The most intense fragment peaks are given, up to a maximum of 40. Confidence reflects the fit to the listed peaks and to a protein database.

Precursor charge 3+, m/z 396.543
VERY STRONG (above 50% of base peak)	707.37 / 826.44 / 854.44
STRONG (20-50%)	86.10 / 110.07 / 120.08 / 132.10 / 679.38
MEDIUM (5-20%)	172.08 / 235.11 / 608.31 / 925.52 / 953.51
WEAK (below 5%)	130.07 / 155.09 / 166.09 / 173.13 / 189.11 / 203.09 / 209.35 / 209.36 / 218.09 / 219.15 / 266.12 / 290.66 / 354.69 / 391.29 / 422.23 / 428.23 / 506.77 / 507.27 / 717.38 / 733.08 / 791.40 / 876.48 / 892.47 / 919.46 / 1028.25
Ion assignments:
132.10  y1
235.11  y2
266.12  b2
422.23  b3
608.31  b4
707.37  b5
854.44  b6
953.51  b7
679.38  a5
826.44  a6
925.52  a7
203.09  internal-VC
86.10  immonium L/I
110.07  immonium H
120.08  immonium F
Suggested sequence: HQRWVFVCL - 0.99
Mods: none; Formula: C56H82N16O11S; Backbone bonds with an ion: 7 of 8; Measured neutral mass: 1186.607 Da

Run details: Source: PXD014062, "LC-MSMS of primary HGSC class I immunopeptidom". Derived from Homo sapiens. The workflow contained no protease digestion step. The measurements were made on Q Exactive HF.